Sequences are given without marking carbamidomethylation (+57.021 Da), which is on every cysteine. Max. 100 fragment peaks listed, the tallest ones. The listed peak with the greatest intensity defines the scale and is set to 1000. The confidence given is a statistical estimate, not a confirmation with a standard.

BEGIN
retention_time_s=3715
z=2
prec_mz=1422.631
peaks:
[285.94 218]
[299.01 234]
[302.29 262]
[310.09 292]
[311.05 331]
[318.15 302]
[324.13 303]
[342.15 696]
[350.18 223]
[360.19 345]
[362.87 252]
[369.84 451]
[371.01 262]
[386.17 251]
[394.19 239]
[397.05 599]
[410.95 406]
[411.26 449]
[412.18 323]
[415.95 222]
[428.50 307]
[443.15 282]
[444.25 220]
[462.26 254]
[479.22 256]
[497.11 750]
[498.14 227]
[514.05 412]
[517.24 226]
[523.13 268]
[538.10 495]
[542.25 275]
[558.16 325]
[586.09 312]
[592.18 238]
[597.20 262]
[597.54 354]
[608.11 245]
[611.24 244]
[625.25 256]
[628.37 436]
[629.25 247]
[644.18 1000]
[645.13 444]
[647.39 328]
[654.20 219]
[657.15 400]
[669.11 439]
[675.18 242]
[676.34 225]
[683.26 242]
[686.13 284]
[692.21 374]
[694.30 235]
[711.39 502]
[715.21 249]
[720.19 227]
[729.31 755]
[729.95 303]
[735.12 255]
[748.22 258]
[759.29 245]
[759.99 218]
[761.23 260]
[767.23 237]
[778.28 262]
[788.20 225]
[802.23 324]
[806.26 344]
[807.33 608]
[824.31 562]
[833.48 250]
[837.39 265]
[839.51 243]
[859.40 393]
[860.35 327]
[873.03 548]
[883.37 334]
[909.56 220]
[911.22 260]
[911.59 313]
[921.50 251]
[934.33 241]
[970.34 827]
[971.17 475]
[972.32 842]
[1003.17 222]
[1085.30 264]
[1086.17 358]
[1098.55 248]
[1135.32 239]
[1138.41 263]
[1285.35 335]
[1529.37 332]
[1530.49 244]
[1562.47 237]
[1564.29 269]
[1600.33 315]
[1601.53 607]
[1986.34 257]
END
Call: SGNTATLTISGLQAEDEADYYCSSYK
Chance of being right: 0.99
Mods: only the fixed ones | Formula: C120H182N30O48S | Intensity explained: 25% | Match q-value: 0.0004
Matched peaks:
| m/z | ion |
|---|---|
| 310.09 | y(2) |
| 397.05 | y(3) |
| 644.18 | y(5) |
| 807.33 | y(6) |
| 970.34 | y(7) |
| 1085.30 | y(8) |
| 1285.35 | y(10) |
| 1529.37 | y(12) |
| 921.50 | y(15)^2 |
| 360.19 | b(4) |
| 859.40 | b(9) |
| 1138.41 | y(9)-H2O |
| 342.15 | b(4)-H2O |
| 729.31 | b(8)-NH3 |
| 1098.55 | b(12)-H2O |
| 645.13 | y(5) 13C |
| 971.17 | y(7) 13C |
| 1530.49 | y(12) 13C |

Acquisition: The digest was prepared with trypsin. Ions fragmented via HCD. Fragment m/z values are accurate only to about 0.5.